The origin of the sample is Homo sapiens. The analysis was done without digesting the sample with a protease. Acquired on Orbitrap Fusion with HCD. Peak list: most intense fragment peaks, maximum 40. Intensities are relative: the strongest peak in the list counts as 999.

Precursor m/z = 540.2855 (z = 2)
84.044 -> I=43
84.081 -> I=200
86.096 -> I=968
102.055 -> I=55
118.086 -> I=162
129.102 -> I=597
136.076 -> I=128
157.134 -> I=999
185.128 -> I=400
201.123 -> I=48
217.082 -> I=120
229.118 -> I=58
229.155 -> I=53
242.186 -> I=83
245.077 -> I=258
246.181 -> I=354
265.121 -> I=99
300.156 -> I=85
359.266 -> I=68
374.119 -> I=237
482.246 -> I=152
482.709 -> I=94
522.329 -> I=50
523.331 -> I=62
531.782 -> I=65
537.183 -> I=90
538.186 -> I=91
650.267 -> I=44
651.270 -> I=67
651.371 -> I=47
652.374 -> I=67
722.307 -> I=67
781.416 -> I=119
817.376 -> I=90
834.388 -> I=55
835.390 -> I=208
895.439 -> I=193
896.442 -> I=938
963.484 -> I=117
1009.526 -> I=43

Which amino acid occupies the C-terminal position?
Valine [V].

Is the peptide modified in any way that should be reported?
No modifications to list.

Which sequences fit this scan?
ALDEEYLKV 0.99

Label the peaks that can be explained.
| m/z | ion |
|---|---|
| 157.134 | a2 |
| 86.096 | imm. L/I |
| 185.128 | b2 |
| 246.181 | y2 |
| 245.077 | internal DE |
| 374.119 | internal DEE |
| 84.081 | imm. K-NH3 |
| 895.439 | y7 |
| 118.086 | y1 |
| 136.076 | imm. Y |
| 217.082 | internal DE-CO |
| 537.183 | internal DEEY |
| 300.156 | b3 |
| 242.186 | internal LK |
| 359.266 | y3 |
| 229.118 | internal LD |
| 102.055 | imm. E |
| 834.388 | b7 |
| 229.155 | y2-NH3 |
| 522.329 | y4 |
| 201.123 | internal LD-CO |
| 651.371 | y5 |
| 84.044 | imm. E-H2O |

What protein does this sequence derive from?
Tyrosine--tRNA ligase, cytoplasmic (YARS1, P54577), residues 171 to 179.